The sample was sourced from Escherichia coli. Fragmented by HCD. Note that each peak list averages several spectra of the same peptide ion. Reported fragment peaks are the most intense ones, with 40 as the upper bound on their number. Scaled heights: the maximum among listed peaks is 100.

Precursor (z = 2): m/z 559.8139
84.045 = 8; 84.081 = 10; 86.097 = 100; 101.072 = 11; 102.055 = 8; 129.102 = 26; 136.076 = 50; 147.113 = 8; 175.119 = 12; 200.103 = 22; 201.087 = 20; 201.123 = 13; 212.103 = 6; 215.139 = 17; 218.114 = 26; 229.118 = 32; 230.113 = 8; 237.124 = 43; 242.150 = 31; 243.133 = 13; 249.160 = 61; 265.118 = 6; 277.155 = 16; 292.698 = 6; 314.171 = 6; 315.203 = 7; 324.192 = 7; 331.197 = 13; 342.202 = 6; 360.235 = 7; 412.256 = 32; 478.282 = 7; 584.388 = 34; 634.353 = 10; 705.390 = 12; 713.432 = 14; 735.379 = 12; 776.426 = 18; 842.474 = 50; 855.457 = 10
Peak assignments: {"84.045": "imm. E-H2O", "84.081": "imm. K-NH3", "86.097": "imm. L/I", "102.055": "imm. E", "136.076": "imm. Y", "175.119": "y1", "215.139": "internal-IE-CO", "243.133": "internal-IE", "249.160": "a2", "277.155": "b2", "292.698": "y5++", "478.282": "y8++", "584.388": "y5", "713.432": "y6", "842.474": "y7", "855.457": "b7-H2O"}
Rank 1: YIEEPIKAR
Assignment confidence: secure
PTMs: none
Chemical formula: C51H83N13O15
Monoisotopic mass: 1117.6132 Da
Backbone bonds with an ion: 5 of 8
Source protein: ATP-dependent RNA helicase SrmB (srmB, P21507)
Protein positions: 366-374
Protein's organism: Escherichia coli
Stretches of unproven order: P5-A8